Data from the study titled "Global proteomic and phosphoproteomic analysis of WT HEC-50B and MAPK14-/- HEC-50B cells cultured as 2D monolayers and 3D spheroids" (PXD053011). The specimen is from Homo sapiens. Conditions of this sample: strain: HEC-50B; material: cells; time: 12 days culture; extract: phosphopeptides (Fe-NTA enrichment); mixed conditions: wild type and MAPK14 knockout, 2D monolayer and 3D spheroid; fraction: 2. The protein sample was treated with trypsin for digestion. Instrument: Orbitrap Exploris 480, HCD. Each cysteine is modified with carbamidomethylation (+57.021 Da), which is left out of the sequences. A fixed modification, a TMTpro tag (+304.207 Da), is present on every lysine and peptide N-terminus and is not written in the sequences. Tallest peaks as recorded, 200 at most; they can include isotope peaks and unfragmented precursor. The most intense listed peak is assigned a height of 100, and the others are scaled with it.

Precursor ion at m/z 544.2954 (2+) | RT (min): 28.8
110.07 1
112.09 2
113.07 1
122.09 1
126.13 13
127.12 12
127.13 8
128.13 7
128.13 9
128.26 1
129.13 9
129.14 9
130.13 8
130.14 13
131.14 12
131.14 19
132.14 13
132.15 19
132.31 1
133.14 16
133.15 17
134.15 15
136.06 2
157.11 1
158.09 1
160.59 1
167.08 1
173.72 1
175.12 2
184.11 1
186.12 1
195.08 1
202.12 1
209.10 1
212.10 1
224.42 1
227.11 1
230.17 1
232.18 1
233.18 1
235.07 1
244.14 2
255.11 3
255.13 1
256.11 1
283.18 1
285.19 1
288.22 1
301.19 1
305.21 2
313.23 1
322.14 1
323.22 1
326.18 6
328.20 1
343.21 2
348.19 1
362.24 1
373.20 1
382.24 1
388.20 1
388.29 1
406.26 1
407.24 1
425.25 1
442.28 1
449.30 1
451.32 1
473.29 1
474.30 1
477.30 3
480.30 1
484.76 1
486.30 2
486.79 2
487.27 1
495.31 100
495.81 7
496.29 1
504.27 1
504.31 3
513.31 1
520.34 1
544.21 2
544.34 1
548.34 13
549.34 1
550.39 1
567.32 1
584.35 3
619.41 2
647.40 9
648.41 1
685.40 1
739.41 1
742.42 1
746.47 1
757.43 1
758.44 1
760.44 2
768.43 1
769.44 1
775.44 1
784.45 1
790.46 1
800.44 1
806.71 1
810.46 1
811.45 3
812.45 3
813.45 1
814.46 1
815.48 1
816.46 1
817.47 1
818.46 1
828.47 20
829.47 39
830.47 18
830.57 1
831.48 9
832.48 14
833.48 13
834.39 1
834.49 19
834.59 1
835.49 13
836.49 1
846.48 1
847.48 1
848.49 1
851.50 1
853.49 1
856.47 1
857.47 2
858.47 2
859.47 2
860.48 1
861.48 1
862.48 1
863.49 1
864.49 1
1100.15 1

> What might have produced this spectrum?
TAAVVS(+79.97)R (99%)

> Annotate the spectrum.
112.09 immonium R-NH3
126.13 tag reporter
127.12 tag reporter
127.13 tag reporter
128.13 tag reporter
128.13 tag reporter
129.13 tag reporter
129.14 tag reporter
130.13 tag reporter
130.14 tag reporter
131.14 tag reporter
131.14 tag reporter
132.14 tag reporter
132.15 tag reporter
133.14 tag reporter
133.15 tag reporter
134.15 tag reporter
157.11 y1-H2O
158.09 y1-NH3
175.12 y1
244.14 y2-H3PO4
305.21 whole tag
343.21 y3-H3PO4
406.26 b1
442.28 y4-H3PO4
449.30 a2
477.30 b2
495.31 precursor-H3PO4^2
495.81 precursor-H3PO4^2+i
513.31 y5-H3PO4
520.34 a3
548.34 b3
549.34 b3+i
584.35 y6-H3PO4
619.41 a4
647.40 b4
648.41 b4+i
746.47 b5

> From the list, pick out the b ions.
b1, b2, b3, b4 and b5.

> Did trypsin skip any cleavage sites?
Zero.